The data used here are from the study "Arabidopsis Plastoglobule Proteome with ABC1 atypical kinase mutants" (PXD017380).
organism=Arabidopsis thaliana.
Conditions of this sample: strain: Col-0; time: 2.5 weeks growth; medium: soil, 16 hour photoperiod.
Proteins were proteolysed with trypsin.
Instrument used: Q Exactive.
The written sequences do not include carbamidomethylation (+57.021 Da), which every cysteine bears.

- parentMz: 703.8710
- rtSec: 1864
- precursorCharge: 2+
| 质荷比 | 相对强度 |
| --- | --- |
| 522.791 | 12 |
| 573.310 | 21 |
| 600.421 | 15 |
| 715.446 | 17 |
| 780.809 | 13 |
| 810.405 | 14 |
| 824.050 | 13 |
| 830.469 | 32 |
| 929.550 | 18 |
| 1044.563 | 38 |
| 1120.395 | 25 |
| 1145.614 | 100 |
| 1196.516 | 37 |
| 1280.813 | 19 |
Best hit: NFTDVDDKIIAR
Posterior probability: 99%
Modifications: none
Formula: C61H99N17O21
Monoisotopic mass: 1405.7201 Da
Precursor mass error: +5.2 ppm
Matched intensity: 68%
Cleavages seen: 6 of 11
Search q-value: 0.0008
Neutral mass: 1405.727 Da
Order not fixed by the main ion series: N1-F2, K8-R12
Fragment assignments: y5 600.42, y6 715.45, y7 830.47, y8 929.55, y9 1044.56, y9²⁺ 522.79, y10 1145.61, y10²⁺ 573.31